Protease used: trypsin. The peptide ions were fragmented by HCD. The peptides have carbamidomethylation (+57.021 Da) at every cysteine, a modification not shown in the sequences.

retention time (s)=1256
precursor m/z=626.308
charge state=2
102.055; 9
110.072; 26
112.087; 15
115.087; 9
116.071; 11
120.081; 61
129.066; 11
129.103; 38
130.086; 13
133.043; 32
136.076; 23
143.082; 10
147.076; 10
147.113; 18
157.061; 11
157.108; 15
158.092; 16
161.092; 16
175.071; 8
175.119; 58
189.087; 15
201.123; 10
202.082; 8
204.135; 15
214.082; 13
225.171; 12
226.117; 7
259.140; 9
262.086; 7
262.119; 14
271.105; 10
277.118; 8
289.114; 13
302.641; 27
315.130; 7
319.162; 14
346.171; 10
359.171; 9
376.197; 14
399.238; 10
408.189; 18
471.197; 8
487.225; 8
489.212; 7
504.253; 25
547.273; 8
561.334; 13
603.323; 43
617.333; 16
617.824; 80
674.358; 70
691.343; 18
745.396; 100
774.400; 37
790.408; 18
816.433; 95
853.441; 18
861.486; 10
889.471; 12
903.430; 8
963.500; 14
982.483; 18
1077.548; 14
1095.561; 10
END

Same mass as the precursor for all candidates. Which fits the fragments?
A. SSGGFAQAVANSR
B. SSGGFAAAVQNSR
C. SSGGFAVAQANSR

B, namely SSGGFAAAVQNSR.

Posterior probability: 0.99
Peak assignments:
  112.09 imm. R-NH3
  115.09 int(AA-CO)
  120.08 imm. F
  143.08 int(AA)
  147.08 a2
  157.06 b2-H2O
  157.11 y1-H2O
  158.09 y1-NH3
  175.07 b2
  175.12 y1
  202.08 int(NS)
  214.08 b3-H2O
  262.12 int(GGF)
  271.11 b4-H2O
  289.11 b4
  359.17 y3-NH3
  376.20 y3
  487.23 y4-NH3
  489.21 b6-H2O
  504.25 y4
  603.32 y5
  674.36 y6
  745.40 y7
  816.43 y8
  963.50 y9
  1077.55 y11
Another precursor seems to contribute: RIEYEVVSTR, 2+, precursor 626.34. Ions: b3 399.24, y5 561.33, b5 691.34, b6 790.41, y7 853.44, y8 982.48, y9 1095.56